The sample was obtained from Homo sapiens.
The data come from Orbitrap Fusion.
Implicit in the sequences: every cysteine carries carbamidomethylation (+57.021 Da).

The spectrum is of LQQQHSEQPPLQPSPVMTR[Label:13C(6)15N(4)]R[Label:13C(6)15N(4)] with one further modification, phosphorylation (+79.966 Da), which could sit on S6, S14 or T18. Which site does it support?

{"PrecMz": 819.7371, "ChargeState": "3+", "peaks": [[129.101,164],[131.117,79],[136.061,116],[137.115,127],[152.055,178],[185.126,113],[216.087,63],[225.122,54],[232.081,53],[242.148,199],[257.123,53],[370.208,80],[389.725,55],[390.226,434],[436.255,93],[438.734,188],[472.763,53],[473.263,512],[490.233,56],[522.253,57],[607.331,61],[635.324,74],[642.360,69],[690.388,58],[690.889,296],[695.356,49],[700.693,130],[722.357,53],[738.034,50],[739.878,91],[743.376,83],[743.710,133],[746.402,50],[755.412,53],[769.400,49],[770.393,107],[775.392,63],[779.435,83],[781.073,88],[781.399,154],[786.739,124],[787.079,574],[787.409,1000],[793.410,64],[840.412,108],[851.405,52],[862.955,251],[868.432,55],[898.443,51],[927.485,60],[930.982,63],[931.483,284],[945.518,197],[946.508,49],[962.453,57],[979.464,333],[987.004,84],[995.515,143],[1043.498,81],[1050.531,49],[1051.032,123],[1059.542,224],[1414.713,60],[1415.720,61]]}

The ion evidence from y6++ at 390.226 and y6+ at 779.435 matches a modified S14 and not a modification on T18. The observation of y12++ at 739.878, b8+ at 979.464 and y8+ at 1043.498 is consistent with S14 and inconsistent with S6. So it is S14: LQQQHSEQPPLQPS[Phospho]PVMTR[Label:13C(6)15N(4)]R[Label:13C(6)15N(4)].

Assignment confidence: 98%
Peak annotations: 185.13 y1+, 225.12 b2-NH3+, 242.15 b2+, 257.12 int(QQ), 370.21 b3+, 390.23 y6++, 436.26 int(QPPL), 473.26 y8-H3PO4++, 490.23 b8++, 522.25 y8++, 607.33 a5+, 635.32 b5+, 642.36 y11-H3PO4++, 690.89 y12-H3PO4++, 722.36 b6+, 739.88 y12++, 779.44 y6+, 787.08 p-H3PO4+++, 787.41 p-H3PO4+++ isotope, 851.41 b7+, 862.96 y15-H3PO4++, 868.43 y14++, 931.48 y16-H3PO4++, 945.52 y8-H3PO4+, 946.51 y8-H3PO4+ isotope, 962.45 b8-NH3+, 979.46 b8+, 995.52 y17-H3PO4++, 1043.50 y8+, 1059.54 y18-H3PO4++, 1414.71 b12+, 1415.72 b12+ isotope